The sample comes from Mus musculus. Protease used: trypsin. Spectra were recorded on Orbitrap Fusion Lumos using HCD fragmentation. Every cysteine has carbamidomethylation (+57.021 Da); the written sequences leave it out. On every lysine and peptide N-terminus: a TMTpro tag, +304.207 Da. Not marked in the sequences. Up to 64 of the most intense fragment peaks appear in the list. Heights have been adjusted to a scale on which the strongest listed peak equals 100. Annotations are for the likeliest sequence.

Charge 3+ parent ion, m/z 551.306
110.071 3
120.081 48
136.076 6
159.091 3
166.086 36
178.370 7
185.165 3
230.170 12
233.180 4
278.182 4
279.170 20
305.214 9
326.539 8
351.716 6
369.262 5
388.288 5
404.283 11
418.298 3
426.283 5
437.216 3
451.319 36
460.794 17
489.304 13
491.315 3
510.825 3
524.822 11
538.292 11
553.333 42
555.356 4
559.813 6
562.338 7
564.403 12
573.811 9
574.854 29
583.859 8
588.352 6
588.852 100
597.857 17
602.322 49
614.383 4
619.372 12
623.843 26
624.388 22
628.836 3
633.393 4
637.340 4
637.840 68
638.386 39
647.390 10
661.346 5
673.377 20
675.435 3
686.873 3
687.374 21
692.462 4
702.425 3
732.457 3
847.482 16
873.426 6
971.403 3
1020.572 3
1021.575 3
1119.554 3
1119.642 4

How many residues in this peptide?
The peptide has 10 residues.

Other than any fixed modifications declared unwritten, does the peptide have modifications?
Yes. Present: phosphorylation on S3.

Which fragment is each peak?
y1 +F at 166.086, y2 +L at 279.170, b1^2 +K at 369.262, b2^2 +N at 426.283, b4^2 +S[+79.9663]G at 538.292, b5^2 +A at 573.811, b6^2 +G at 602.322, b7^2 +A at 637.840, b8^2 +V at 687.374, b3-H3PO4^2 at 460.794, b4-H3PO4^2 at 489.304, b5-H3PO4^2 at 524.822, b6-H3PO4^2 at 553.333, b7-H3PO4^2 at 588.852, b7-H2O^2 at 628.836, b8-H3PO4^2 at 638.386, imm. F at 120.081, whole tag at 305.214

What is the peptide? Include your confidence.
1. KNS[+79.9663]GAGAVLF	99%

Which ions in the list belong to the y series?
y1 and y2.

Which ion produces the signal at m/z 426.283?
m/z 426.283: b2^2, the first 2 residues (KN), charge 2+.